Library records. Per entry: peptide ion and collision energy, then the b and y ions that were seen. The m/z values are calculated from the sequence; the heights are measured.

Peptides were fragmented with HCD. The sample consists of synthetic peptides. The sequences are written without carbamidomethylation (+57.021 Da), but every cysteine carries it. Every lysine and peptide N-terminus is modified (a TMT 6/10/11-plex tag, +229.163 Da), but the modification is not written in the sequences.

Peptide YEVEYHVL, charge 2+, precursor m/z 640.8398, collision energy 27
(231.170, 40) y2
(368.229, 60) y3
(522.276, 20) b2
(525.758, 999) b6++
(531.293, 40) y4
(575.293, 420) b7++
(621.345, 20) b3
(750.387, 140) b4
(913.450, 280) b5
(1050.509, 30) b6

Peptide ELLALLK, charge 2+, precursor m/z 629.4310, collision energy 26
(359.213, 330) b1
(376.276, 999) y1
(472.297, 559) b2
(489.360, 689) y2
(585.381, 929) b3
(602.444, 739) y3
(656.418, 799) b4
(673.481, 949) y4
(769.502, 689) b5
(786.565, 589) y5
(882.586, 679) b6
(899.649, 549) y6

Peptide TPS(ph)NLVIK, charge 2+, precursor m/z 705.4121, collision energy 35
(331.218, 999) b1
(376.276, 490) y1
(489.360, 410) y2
(588.428, 210) y3
(701.512, 80) y4
(815.555, 110) y5
(822.396, 10) b5
(921.464, 20) b6
(1034.548, 10) b7
(1079.606, 10) y7

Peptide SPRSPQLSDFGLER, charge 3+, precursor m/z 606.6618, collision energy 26
(175.119, 500) y1
(599.325, 999) b9++
(621.336, 500) y5
(701.370, 250) b11++
(757.912, 250) b12++
(822.433, 749) b13++
(823.394, 250) y7

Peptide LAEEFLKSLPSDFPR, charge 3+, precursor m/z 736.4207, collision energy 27
(175.119, 50) y1
(272.172, 60) y2
(343.254, 80) b1
(414.291, 20) b2
(419.240, 999) y3
(543.334, 30) b3
(645.397, 140) b7++
(672.377, 50) b4
(688.913, 70) b8++
(694.909, 30) y10++
(718.352, 100) y6
(745.455, 280) b9++
(768.443, 80) y11++
(819.445, 20) b5
(831.436, 20) y7
(832.964, 40) y12++
(895.011, 659) b12++
(897.485, 20) y13++
(918.468, 30) y8
(933.004, 50) y14++
(968.545, 50) b13++